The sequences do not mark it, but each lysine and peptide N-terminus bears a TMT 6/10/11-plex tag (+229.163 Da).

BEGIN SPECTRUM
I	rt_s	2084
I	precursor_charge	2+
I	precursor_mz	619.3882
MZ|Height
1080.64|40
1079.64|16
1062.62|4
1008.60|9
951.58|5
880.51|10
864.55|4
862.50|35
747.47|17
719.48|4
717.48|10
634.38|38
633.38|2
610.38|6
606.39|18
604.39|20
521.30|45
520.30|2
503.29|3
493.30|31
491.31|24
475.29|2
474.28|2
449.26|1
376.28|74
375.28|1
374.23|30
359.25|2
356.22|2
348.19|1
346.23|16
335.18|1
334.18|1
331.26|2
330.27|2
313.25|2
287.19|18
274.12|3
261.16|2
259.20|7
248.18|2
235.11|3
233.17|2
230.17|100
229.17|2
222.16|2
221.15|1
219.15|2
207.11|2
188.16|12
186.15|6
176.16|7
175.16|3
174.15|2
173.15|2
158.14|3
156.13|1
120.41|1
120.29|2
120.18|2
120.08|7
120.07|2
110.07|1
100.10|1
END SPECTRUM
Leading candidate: GSFLIDK (0.99)
Formula: C52[13C]8H98N10[15N]2O15
Theoretical neutral mass: 1236.7484 Da
Error: +10.9 ppm
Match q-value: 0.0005
Labelled peaks:
mz,ion
120.08,immonium F
207.11,int SF-CO
230.17,intact tag
233.17,int FL-CO
235.11,int SF
259.20,a1
261.16,int FL
287.19,b1
346.23,a2
348.19,int SFL
356.22,b2-H2O
359.25,y1-NH3
374.23,b2
376.28,y1
474.28,y2-NH3
491.31,y2
493.30,a3
503.29,b3-H2O
521.30,b3
604.39,y3
606.39,a4
610.38,prec-H2O(2+)
634.38,b4
717.48,y4
719.48,a5
747.47,b5
862.50,b6
864.55,y5
951.58,y6

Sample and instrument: Enzyme: trypsin. Spectra were acquired by HCD fragmentation.